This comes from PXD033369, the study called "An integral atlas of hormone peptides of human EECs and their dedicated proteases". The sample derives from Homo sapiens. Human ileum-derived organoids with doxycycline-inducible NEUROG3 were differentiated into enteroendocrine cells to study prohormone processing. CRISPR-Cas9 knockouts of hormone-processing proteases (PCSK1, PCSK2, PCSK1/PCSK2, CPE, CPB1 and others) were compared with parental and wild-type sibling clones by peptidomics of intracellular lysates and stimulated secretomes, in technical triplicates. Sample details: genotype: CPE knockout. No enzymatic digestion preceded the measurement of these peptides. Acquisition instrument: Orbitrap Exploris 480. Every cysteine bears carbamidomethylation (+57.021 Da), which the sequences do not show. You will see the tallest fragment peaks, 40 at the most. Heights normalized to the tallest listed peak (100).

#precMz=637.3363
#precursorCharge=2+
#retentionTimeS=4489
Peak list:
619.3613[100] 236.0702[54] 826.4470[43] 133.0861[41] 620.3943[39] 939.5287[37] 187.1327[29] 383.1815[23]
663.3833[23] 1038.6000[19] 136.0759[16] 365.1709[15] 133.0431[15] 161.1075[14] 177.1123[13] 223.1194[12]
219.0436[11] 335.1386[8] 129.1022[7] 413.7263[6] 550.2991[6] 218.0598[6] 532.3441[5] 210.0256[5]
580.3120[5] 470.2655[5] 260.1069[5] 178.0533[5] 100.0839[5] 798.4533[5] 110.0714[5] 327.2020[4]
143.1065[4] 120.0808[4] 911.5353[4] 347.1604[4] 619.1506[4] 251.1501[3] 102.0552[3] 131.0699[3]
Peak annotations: 236.07 y2; 335.14 y3; 251.15 b2; 550.30 b5; 663.38 b6; 826.45 b7; 413.73 b7^2; 939.53 b8; 470.27 b8^2; 1038.60 b9; 218.06 y2-H2O; 798.45 a7; 911.54 a8; 102.06 E immonium; 110.07 H immonium; 133.04 C(cam) immonium; 136.08 Y immonium
Sequence: HLVEALYLVCG, firm, 99%
Theoretical neutral mass: 1272.6536 Da
Mass error: +3.5 ppm
Explained intensity: 42%
Cleavages seen: 6 of 10
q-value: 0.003
Observed mass: 1272.658 Da